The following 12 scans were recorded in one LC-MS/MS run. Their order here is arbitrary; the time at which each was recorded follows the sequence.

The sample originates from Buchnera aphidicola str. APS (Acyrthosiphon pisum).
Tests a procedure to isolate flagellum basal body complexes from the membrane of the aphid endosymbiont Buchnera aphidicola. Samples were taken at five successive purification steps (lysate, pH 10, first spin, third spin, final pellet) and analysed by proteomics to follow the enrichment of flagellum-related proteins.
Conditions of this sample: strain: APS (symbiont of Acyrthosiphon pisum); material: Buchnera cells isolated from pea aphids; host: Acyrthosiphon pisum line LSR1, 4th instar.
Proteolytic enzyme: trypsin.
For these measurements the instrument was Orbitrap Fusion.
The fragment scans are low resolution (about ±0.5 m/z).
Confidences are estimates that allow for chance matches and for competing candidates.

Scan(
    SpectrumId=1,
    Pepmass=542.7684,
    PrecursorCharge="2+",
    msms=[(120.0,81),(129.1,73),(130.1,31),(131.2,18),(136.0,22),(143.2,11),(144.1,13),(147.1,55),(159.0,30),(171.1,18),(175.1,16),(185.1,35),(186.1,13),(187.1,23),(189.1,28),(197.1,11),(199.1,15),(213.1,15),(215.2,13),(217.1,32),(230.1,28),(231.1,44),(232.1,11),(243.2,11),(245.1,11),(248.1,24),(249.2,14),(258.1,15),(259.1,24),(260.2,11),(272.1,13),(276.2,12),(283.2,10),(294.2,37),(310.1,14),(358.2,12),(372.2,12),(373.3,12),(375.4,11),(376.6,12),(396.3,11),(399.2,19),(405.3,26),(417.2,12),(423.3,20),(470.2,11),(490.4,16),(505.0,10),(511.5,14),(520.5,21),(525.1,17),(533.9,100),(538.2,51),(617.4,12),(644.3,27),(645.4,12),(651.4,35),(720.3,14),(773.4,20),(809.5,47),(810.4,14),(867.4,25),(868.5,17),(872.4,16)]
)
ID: QFGTIDEFK (confidence 99%)
Peak annotations: 147.1 -> y1+ +K, 294.2 -> y2+ +F, 423.3 -> y3+ +E, 538.2 -> y4+ +D, 651.4 -> y5+ +I, 809.5 -> y7+ +GT, 276.2 -> b2+ +QF, 129.1 -> y1-H2O+, 258.1 -> b2-H2O+, 259.1 -> b2-NH3+, 417.2 -> b4-NH3+, 644.3 -> b6-H2O+, 773.4 -> b7-H2O+, 248.1 -> a2+, 405.3 -> y7++ or y3-H2O+, 533.9 -> p-H2O++, 120.0 -> Imm-F, 645.4 -> b6-H2O+ isotope, 810.4 -> y7+ isotope
Eluted at 30.6 min

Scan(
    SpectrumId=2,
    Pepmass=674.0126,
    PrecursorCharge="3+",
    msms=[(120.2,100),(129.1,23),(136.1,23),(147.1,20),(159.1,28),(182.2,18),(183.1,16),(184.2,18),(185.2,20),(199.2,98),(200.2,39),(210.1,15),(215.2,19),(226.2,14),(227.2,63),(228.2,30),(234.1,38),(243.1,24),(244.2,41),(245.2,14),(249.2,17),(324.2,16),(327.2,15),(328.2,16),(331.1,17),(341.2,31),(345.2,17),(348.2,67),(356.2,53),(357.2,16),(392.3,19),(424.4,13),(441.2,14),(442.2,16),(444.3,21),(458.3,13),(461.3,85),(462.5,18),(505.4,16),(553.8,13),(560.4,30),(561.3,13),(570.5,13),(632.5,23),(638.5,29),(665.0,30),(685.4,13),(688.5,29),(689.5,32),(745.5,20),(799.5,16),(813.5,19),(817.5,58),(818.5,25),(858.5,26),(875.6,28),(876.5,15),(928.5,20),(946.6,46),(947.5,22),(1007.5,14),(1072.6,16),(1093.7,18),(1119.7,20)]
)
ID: IIELTDQNFEEQVLNSK (confidence 99%)
Peak annotations: 147.1 -> y1+ +K, 234.1 -> y2+ +S, 348.2 -> y3+ +N, 461.3 -> y4+ +L, 560.4 -> y5+ +V, 688.5 -> y6+ +Q, 817.5 -> y7+ +E, 946.6 -> y8+ +E, 1093.7 -> y9+ +F, 227.2 -> b2+ +II, 356.2 -> b3+ +E, 570.5 -> b5+ +LT, 685.4 -> b6+ +D, 813.5 -> b7+ +Q, 129.1 -> y1-H2O+, 444.3 -> y4-NH3+, 799.5 -> y7-H2O+, 199.2 -> a2+, 328.2 -> a3+, 928.5 -> b16-H2O++ or y8-H2O+, 120.2 -> Imm-F, 357.2 -> b3+ isotope, 462.5 -> y4+ isotope, 561.3 -> y5+ isotope, 818.5 -> y7+ isotope, 947.5 -> y8+ isotope
Eluted at 42.9 min

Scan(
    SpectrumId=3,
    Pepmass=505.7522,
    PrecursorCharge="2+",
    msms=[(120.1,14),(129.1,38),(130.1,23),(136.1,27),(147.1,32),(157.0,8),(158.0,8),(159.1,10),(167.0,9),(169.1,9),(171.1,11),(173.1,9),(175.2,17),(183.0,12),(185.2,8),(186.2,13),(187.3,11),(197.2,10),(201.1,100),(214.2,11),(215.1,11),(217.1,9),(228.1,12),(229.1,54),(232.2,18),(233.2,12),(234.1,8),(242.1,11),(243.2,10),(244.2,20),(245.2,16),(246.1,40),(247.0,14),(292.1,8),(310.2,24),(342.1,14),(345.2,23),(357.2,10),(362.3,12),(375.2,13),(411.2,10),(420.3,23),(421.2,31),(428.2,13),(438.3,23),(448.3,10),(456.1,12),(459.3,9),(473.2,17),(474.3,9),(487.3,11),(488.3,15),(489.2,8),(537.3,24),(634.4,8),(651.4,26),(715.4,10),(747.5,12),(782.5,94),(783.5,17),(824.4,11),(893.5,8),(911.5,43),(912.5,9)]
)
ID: VEMNVQYK (confidence 99%)
Peak annotations: 147.1 -> y1+ +K, 310.2 -> y2+ +Y, 438.3 -> y3+ +Q, 537.3 -> y4+ +V, 651.4 -> y5+ +N, 782.5 -> y6+ +M, 911.5 -> y7+ +E, 229.1 -> b2+ +VE, 129.1 -> y1-H2O+, 420.3 -> y3-H2O+, 421.2 -> y3-NH3+, 893.5 -> y7-H2O+, 342.1 -> b3-H2O+, 201.1 -> a2+, 136.1 -> Imm-Y, 783.5 -> y6+ isotope, 912.5 -> y7+ isotope
Eluted at 19.4 min

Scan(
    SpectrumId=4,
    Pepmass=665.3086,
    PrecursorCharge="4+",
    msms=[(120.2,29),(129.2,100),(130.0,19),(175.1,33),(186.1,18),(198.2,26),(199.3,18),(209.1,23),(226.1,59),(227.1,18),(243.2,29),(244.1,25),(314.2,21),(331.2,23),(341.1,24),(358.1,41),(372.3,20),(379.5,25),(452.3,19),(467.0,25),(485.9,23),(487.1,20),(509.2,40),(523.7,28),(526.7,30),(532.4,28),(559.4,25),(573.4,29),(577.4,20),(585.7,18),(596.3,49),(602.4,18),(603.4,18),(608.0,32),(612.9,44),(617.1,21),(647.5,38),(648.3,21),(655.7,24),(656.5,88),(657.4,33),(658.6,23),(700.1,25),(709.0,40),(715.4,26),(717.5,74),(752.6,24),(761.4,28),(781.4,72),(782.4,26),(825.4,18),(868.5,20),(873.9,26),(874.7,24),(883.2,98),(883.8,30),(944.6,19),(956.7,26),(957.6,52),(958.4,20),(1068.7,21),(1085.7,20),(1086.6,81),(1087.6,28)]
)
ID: KTFATMDHNVSTTSQDINASGSM(+15.99)AK (confidence 99%)
Peak annotations: 452.3 -> y4+, 509.2 -> y5+ +G, 596.3 -> y6+ +S, 781.4 -> y8+ +NA, 612.9 -> y12++, 467.0 -> b8++, 523.7 -> b9++ +N, 573.4 -> b10++ +V, 617.1 -> b11++ +S, 825.4 -> b15++, 883.2 -> b16++ +D, 129.2 -> y1-H2O+, 532.4 -> b5-NH3+, 709.0 -> b13-H2O++, 752.6 -> b14-H2O++, 761.4 -> b14++ or y22+++, 120.2 -> Imm-F, 782.4 -> y8+ isotope
Eluted at 20.0 min

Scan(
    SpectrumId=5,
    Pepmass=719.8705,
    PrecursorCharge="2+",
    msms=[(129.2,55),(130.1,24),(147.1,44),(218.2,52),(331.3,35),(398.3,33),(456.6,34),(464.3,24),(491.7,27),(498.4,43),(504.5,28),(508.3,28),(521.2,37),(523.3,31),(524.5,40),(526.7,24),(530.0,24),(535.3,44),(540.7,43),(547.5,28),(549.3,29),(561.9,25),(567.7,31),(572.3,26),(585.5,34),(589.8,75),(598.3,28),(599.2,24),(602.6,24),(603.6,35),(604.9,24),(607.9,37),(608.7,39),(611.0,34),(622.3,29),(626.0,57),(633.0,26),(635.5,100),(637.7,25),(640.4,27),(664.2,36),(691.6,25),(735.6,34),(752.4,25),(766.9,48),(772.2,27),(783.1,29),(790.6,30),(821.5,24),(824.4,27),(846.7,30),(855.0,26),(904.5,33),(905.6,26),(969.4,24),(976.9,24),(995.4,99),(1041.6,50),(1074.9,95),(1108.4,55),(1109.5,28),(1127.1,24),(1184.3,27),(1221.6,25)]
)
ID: FLHHETDDIIAK (confidence 99%)
Peak annotations: 147.1 -> y1+ +K, 218.2 -> y2+ +A, 331.3 -> y3+ +I, 904.5 -> y8+, 1041.6 -> y9+ +H, 589.8 -> y10++ +H, 398.3 -> b3+ +FLH, 535.3 -> b4+ +H, 664.2 -> b5+ +E, 995.4 -> b8+ +TDD, 498.4 -> b8++, 1108.4 -> b9+ +I, 1221.6 -> b10+ +I, 129.2 -> y1-H2O+, 1109.5 -> b9+ isotope
Eluted at 18.6 min

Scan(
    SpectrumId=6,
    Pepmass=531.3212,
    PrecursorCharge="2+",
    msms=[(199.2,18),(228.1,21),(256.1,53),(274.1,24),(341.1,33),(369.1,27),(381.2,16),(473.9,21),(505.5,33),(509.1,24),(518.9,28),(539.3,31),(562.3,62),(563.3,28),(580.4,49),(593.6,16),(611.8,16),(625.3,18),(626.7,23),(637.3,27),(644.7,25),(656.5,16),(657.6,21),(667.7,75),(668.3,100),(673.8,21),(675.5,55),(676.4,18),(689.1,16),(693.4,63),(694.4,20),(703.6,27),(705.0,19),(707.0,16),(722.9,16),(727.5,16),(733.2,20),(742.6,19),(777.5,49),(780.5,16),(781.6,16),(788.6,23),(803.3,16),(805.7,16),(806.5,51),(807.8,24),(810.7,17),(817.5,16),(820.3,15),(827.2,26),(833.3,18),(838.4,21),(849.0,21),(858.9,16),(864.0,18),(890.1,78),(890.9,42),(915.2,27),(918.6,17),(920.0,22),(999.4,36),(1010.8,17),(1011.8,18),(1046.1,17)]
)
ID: AAILIAQSFK (confidence 99%)
Peak annotations: 381.2 -> y3+ +SFK, 509.1 -> y4+ +Q, 580.4 -> y5+ +A, 693.4 -> y6+ +I, 806.5 -> y7+ +L, 256.1 -> b3+ +AAI, 369.1 -> b4+ +L, 228.1 -> a3+, 694.4 -> y6+ isotope
Eluted at 32.0 min

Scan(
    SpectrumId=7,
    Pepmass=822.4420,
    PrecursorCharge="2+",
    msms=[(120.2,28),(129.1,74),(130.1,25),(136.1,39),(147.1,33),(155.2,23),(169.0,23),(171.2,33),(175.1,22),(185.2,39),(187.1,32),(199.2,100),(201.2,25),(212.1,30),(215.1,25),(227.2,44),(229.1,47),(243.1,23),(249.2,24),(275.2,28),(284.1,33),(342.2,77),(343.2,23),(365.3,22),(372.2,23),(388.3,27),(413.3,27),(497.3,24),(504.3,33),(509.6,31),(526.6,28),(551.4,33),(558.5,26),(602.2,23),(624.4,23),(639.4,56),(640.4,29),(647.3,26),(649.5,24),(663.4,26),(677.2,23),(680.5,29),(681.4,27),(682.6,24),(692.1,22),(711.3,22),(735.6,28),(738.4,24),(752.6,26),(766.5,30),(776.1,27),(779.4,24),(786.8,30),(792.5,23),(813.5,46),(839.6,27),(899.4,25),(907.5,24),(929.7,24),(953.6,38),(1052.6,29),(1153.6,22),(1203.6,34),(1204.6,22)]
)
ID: IIDVSYNSIHNIQK (confidence 99%)
Peak annotations: 147.1 -> y1+ +K, 275.2 -> y2+ +Q, 388.3 -> y3+ +I, 639.4 -> y5+ +HN, 752.6 -> y6+ +I, 839.6 -> y7+ +S, 953.6 -> y8+ +N, 1203.6 -> y10+ +SY, 602.2 -> y10++, 227.2 -> b2+ +II, 342.2 -> b3+ +D, 129.1 -> y1-H2O+, 199.2 -> a2+, 413.3 -> a4+, 663.4 -> a6+, 813.5 -> p-H2O++, 136.1 -> Imm-Y, 640.4 -> y5+ isotope, 1204.6 -> y10+ isotope
Eluted at 27.6 min

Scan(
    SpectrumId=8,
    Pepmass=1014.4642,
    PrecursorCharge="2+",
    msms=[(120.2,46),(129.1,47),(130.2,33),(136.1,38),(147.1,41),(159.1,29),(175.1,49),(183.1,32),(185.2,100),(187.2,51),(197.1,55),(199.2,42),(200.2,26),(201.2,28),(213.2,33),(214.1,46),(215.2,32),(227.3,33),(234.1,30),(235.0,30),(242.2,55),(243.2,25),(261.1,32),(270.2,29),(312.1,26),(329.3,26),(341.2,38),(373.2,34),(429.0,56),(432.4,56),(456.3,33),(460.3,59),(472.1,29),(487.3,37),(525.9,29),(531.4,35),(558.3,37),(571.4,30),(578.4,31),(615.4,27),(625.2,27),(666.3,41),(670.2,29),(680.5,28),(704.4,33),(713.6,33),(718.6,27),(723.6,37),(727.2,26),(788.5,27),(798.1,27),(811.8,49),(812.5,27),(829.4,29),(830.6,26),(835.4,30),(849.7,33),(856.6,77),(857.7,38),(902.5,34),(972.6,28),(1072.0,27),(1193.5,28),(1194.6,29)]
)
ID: QIVYAFLGDGEMDEPESK (confidence 99%)
Peak annotations: 147.1 -> y1+ +K, 234.1 -> y2+ +S, 460.3 -> y4+ +PE, 704.4 -> y6+ +DE, 242.2 -> b2+ +QI, 341.2 -> b3+ +V, 129.1 -> y1-H2O+, 571.4 -> y5-H2O+, 487.3 -> b4-NH3+, 558.3 -> b5-NH3+, 214.1 -> a2+, 835.4 -> y7+ or b7+, 1193.5 -> y11+ or b11+, 120.2 -> Imm-F, 136.1 -> Imm-Y
Eluted at 42.1 min

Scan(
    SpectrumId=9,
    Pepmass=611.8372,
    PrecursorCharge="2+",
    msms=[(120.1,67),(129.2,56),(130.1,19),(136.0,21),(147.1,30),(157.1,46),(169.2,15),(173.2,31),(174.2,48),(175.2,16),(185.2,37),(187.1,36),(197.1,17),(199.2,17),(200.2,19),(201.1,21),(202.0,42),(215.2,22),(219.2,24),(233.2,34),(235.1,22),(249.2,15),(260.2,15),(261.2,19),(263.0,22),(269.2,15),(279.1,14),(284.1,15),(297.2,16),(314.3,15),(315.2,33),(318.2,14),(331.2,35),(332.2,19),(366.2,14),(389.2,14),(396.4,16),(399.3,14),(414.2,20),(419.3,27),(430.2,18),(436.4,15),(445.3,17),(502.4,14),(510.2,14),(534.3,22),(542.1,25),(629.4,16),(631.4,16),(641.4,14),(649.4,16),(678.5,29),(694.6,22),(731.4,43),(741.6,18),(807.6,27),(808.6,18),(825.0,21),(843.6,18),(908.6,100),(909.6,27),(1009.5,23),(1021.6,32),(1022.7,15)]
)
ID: NSLTETFVAIK (confidence 99%)
Peak annotations: 147.1 -> y1+ +K, 260.2 -> y2+ +I, 331.2 -> y3+ +A, 430.2 -> y4+ +V, 678.5 -> y6+ +TF, 807.6 -> y7+ +E, 908.6 -> y8+ +T, 1021.6 -> y9+ +L, 202.0 -> b2+ +NS, 315.2 -> b3+ +L, 129.2 -> y1-H2O+, 185.2 -> b2-NH3+, 297.2 -> b3-H2O+, 399.3 -> b4-NH3+, 629.4 -> b6-NH3+, 174.2 -> a2+, 120.1 -> Imm-F, 808.6 -> y7+ isotope, 909.6 -> y8+ isotope, 1022.7 -> y9+ isotope
Eluted at 35.0 min

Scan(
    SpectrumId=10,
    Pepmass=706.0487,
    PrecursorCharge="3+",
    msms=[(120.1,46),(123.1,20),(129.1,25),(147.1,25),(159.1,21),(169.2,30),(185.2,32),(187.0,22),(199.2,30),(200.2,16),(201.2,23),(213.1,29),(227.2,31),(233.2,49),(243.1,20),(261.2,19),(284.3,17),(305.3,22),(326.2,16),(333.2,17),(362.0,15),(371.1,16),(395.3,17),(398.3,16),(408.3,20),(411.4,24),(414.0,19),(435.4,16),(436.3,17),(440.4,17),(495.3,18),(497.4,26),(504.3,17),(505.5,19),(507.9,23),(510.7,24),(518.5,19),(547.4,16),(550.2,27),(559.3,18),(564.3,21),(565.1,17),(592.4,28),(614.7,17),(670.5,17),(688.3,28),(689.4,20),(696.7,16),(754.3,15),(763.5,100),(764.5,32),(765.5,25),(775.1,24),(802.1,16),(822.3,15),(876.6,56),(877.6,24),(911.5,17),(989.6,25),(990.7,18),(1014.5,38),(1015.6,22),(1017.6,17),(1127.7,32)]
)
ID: FIEQPDINGLLIGNSSLSAK (confidence 99%)
Peak annotations: 147.1 -> y1+ +K, 305.3 -> y3+ +SA, 505.5 -> y5+ +SL, 592.4 -> y6+ +S, 763.5 -> y8+ +GN, 876.6 -> y9+ +I, 989.6 -> y10+ +L, 495.3 -> y10++, 261.2 -> b2+ +FI, 518.5 -> b4+ +EQ, 1014.5 -> b9+, 1127.7 -> b10+ +L, 564.3 -> b10++, 129.1 -> y1-H2O+, 201.2 -> y2-NH3+, 233.2 -> a2+, 120.1 -> Imm-F, 764.5 -> y8+ isotope, 877.6 -> y9+ isotope, 990.7 -> y10+ isotope, 1015.6 -> b9+ isotope
Eluted at 45.5 min

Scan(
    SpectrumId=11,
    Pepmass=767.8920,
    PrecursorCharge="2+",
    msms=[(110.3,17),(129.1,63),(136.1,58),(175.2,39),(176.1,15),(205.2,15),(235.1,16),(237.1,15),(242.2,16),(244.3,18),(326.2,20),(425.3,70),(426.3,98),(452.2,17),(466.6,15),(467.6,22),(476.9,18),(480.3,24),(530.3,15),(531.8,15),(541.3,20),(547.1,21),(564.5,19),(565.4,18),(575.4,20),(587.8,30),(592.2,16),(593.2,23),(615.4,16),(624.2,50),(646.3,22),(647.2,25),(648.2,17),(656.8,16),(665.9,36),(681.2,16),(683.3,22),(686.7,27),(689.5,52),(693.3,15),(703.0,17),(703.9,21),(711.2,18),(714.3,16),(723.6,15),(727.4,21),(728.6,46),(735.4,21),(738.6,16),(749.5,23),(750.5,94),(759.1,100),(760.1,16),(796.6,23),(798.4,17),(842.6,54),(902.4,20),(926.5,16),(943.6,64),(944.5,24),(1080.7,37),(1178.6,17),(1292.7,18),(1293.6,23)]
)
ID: FGYSHTNLNTRPK (confidence 99%)
Peak annotations: 244.3 -> y2+ +PK, 615.4 -> y5+ +NTR, 728.6 -> y6+ +L, 842.6 -> y7+ +N, 943.6 -> y8+ +T, 1080.7 -> y9+ +H, 665.9 -> y11++ +YS, 205.2 -> b2+ +FG, 592.2 -> b5+ +YSH, 693.3 -> b6+ +T, 129.1 -> y1-H2O+, 926.5 -> y8-NH3+, 902.4 -> b8-H2O+, 759.1 -> p-H2O++, 110.3 -> Imm-H, 136.1 -> Imm-Y, 944.5 -> y8+ isotope
Eluted at 14.9 min

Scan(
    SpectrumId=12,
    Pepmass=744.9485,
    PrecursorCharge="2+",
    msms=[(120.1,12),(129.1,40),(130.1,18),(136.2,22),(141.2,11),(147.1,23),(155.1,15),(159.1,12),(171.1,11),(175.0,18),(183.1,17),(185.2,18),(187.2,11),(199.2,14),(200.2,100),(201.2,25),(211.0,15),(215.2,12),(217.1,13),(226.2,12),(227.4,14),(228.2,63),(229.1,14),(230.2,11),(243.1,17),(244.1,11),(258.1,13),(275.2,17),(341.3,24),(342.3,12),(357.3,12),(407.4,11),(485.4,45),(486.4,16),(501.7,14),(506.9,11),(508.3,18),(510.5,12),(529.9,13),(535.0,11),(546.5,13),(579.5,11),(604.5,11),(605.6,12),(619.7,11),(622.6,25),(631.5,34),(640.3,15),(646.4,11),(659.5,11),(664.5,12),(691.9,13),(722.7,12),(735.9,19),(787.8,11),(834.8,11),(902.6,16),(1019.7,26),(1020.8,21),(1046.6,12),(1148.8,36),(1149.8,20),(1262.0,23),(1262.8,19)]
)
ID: NIIEGLNIHPIKK (confidence 99%)
Peak annotations: 147.1 -> y1+ +K, 275.2 -> y2+ +K, 485.4 -> y4+ +PI, 1019.7 -> y9+, 1148.8 -> y10+ +E, 1262.0 -> y11+ +I, 631.5 -> y11++, 228.2 -> b2+ +NI, 341.3 -> b3+ +I, 640.3 -> b6+ +EGL, 129.1 -> y1-H2O+, 604.5 -> y5-H2O+, 211.0 -> b2-NH3+, 200.2 -> a2+, 510.5 -> b5-NH3+ or y9++, 486.4 -> y4+ isotope, 1020.8 -> y9+ isotope, 1149.8 -> y10+ isotope
Eluted at 26.6 min